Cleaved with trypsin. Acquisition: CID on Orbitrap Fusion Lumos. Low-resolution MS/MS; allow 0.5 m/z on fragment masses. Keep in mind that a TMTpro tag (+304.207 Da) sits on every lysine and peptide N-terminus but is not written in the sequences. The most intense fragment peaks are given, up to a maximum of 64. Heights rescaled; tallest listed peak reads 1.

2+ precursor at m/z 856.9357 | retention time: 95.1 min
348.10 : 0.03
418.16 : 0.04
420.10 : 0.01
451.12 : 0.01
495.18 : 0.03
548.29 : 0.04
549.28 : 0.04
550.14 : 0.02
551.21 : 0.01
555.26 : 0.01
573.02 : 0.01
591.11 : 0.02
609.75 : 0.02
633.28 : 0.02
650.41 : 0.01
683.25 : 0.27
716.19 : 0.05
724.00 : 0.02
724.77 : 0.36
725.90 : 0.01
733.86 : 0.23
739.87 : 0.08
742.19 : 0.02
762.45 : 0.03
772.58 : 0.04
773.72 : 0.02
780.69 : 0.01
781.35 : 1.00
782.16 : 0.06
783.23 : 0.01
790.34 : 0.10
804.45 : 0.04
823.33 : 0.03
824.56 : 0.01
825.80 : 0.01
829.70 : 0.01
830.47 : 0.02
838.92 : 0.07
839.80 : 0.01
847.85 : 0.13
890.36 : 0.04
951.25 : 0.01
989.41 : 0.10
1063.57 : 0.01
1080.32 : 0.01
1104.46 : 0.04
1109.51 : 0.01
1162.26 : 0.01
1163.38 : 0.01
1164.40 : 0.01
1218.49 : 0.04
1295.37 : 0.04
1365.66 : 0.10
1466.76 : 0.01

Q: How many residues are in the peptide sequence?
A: The peptide has 12 residues.

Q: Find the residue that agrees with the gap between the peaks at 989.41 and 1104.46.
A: The step is 115.05; aspartate (D) has residue mass 115.03 and matches it.

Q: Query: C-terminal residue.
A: Aspartate, D.

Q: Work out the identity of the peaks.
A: 348.10 -> y3, 495.18 -> y4, 823.33 -> y7, 1295.37 -> y11, 418.16 -> b1, 762.45 -> b4, 890.36 -> b5, 989.41 -> b6, 1104.46 -> b7, 1218.49 -> b8, 1365.66 -> b9, 847.85 -> p-H2O^2+

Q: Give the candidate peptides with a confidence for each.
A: LSQEQVDNFTLD, near certain, 99%

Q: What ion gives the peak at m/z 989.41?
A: Peak m/z 989.41 -> b6: the first 6 residues (LSQEQV), charge 1+.